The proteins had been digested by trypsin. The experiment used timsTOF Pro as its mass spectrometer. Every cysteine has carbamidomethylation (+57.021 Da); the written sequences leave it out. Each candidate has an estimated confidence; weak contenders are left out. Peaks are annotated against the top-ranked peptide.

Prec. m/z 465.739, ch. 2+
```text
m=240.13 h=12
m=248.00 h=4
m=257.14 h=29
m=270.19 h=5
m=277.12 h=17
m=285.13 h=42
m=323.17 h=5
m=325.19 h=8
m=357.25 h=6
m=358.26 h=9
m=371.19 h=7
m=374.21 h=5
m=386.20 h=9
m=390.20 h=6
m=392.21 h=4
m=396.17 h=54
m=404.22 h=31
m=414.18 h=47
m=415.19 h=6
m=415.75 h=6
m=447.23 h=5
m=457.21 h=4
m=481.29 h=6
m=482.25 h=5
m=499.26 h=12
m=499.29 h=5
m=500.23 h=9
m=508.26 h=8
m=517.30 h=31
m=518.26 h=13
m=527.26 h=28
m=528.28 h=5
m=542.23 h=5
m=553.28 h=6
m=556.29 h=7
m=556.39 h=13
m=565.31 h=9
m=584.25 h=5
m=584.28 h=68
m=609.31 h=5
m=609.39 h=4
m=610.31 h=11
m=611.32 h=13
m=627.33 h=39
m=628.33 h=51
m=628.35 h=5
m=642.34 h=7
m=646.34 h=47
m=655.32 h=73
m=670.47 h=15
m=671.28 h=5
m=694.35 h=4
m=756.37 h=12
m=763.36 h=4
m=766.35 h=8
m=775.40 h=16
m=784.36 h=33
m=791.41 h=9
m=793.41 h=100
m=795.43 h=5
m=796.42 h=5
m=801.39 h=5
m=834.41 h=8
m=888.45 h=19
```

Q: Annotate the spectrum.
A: [(257.14, "a2"), (277.12, "int. FE"), (285.13, "b2"), (371.19, "int. ELGA"), (386.20, "y4-H2O"), (390.20, "int. FEL"), (396.17, "b3-H2O"), (404.22, "y4"), (414.18, "b3"), (499.29, "y5-H2O"), (517.30, "y5"), (527.26, "b4"), (584.28, "b5"), (627.33, "a6"), (628.33, "y6-H2O"), (646.34, "y6"), (655.32, "b6"), (756.37, "a7"), (766.35, "b7-H2O"), (775.40, "y7-H2O"), (784.36, "b7"), (793.41, "y7")]

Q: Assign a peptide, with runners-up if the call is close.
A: HFELGAEK
Certainty: confident, 99%

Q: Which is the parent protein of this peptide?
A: Mothers against decapentaplegic homolog (EDS130_LOCUS30515, A0A815DD95, Adineta ricciae), residues 604 to 611; it is shared, with other genes numbering 7.